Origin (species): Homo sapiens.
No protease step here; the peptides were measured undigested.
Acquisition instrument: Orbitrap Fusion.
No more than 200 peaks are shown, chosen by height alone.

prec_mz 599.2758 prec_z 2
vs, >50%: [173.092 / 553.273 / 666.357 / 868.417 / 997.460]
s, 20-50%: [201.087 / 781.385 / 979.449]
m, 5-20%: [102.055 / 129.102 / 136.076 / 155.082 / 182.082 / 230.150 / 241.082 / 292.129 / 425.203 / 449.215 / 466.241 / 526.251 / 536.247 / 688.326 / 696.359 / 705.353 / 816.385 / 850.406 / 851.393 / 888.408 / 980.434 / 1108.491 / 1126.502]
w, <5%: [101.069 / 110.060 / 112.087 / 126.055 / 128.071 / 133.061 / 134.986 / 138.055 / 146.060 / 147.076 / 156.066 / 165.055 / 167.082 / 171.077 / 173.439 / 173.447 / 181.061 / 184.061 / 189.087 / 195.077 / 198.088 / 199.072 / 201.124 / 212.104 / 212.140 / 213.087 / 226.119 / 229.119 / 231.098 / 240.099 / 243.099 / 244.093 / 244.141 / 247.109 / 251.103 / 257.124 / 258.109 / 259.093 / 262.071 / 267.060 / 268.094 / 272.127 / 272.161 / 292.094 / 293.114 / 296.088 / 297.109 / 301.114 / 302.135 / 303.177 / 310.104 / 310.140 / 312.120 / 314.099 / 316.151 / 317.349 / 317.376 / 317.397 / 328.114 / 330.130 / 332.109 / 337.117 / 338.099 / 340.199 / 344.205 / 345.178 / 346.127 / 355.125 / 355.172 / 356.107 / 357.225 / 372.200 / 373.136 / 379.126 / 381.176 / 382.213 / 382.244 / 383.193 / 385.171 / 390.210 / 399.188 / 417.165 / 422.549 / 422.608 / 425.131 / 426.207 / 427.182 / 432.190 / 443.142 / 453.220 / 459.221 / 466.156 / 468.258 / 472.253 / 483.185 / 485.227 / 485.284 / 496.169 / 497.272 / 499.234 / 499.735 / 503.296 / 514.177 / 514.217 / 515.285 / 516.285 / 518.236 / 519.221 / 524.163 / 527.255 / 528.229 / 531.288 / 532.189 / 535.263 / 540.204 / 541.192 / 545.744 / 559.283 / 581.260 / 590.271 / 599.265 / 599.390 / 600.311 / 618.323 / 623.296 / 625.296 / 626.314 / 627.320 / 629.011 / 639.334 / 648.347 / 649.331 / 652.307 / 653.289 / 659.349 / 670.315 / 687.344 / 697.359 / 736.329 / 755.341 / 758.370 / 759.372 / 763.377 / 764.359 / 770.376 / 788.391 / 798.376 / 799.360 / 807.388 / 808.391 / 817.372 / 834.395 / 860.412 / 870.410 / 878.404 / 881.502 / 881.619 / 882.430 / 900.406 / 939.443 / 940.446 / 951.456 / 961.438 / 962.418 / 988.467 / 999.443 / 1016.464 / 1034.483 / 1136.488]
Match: AEESDLSRQY
Estimated confidence: very strong
Modified residues: none | Formula: C49H76N14O21 | Monoisotopic mass: 1196.5309 Da | From protein: General transcription factor 3C polypeptide 1 (GTF3C1, Q12789) | Precursor neutral mass: 1196.537 Da | Stretches of unproven order: none
Labelled peaks: imm E 102.055, imm R-NH3 112.087, imm Y 136.076, a2 173.092, y1 182.082, b2 201.087, LS internal 201.124, DL internal 229.119, EE-CO internal 231.098, EE-H2O internal 241.082, SR internal 244.141, EE internal 259.093, y2-H2O 292.129, y2-NH3 293.114, a3 302.135, y2 310.140, b3-H2O 312.120, ESD-H2O internal 314.099, SDL internal 316.151, EES-H2O internal 328.114, b3 330.130, ESD internal 332.109, EES internal 346.127, LSR internal 357.225, SRQ internal 372.200, b4 417.165, y3-NH3 449.215, y3 466.241, DLSR internal 472.253, LSRQ internal 485.284, y8 2+ 499.234, b9-H2O 2+ 499.735, b5-H2O 514.177, b5 532.189, y4-H2O 535.263, y4-NH3 536.247, y4 553.273, prec-H2O 2+ 590.271, y5-H2O 648.347, y5-NH3 649.331, y5 666.357, y6-H2O 763.377, y6-NH3 764.359, y6 781.385, y7-H2O 850.406, y7-NH3 851.393, a8 860.412, y7 868.417, b8 888.408, y8-H2O 979.449, y8-NH3 980.434, a9 988.467, y8 997.460, b9-NH3 999.443, b9 1016.464, y9-H2O 1108.491, y9 1126.502
Probable co-eluting peptide: QEDQGLTKDY, charge 2, m/z 598.78; its peaks: b2 258.109, y2 297.109, b3 373.136, y3 425.203, y4 526.251, y5 639.334, y6 696.359, y8 939.443